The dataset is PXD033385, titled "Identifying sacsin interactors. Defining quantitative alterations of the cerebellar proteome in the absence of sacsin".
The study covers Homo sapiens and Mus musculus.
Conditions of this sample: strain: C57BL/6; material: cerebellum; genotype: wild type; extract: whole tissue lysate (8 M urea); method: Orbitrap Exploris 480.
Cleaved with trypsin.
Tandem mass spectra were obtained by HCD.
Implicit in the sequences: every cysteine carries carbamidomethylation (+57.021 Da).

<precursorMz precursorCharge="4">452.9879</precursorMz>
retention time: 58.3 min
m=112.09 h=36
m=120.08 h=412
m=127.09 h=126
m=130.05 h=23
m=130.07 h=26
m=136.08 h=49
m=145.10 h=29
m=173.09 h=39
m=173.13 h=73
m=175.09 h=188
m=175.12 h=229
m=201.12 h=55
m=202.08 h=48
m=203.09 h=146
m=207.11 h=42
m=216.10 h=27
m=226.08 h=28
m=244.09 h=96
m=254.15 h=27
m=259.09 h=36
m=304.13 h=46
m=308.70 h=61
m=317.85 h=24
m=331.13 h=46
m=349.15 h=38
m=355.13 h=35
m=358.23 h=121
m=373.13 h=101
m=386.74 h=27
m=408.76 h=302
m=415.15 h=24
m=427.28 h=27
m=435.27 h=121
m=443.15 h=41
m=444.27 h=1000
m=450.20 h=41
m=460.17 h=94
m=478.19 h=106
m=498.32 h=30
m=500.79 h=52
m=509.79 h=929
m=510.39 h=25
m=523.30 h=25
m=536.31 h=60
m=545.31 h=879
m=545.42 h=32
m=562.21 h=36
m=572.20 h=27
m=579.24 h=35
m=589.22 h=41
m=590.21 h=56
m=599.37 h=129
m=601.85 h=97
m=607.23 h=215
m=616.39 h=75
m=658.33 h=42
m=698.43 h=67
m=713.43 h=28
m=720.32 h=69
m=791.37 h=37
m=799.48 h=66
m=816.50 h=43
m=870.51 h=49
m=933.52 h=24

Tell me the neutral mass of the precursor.
(m/z − 1.00728) × 4 = 1807.922 Da.

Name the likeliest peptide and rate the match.
FSNEEIAMATVTALRR (near certain)

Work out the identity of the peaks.
y1 175.12
y5 616.39
y5 2+ 308.70
y6 2+ 358.23
y7 816.50
y7 2+ 408.76
y8 2+ 444.27
y9 2+ 509.79
y10 2+ 545.31
y11 2+ 601.85
b3 349.15
b4 478.19
b5 607.23
b6 720.32
y3-NH3 427.28
y4-NH3 498.32
y5-NH3 599.37
y6-NH3 698.43
y7-NH3 799.48
y8-NH3 870.51
y8-H2O 2+ 435.27
y9-H2O 2+ 500.79
y10-H2O 2+ 536.31
b5-NH3 590.21
a2 207.11
a4 450.20
a5 579.24
AT-CO internal 145.10
AT internal 173.09
TV-CO internal 173.13
AM-CO internal 175.09
TV internal 201.12
SN internal 202.08
AM internal 203.09
NE-CO internal 216.10
NE-H2O internal 226.08
NE internal 244.09
EE internal 259.09
MAT internal 304.13
NEE-H2O internal 355.13
NEE internal 373.13
immonium R-NH3 112.09
immonium F 120.08

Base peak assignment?
Peak at m/z 444.27, assigned y8 2+: the last 8 residues (ATVTALRR), charge 2+.

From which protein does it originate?
Fructose-bisphosphate aldolase A (Aldoa, P05064, Mus musculus), residues 244 to 259; it is shared, with other genes numbering 1.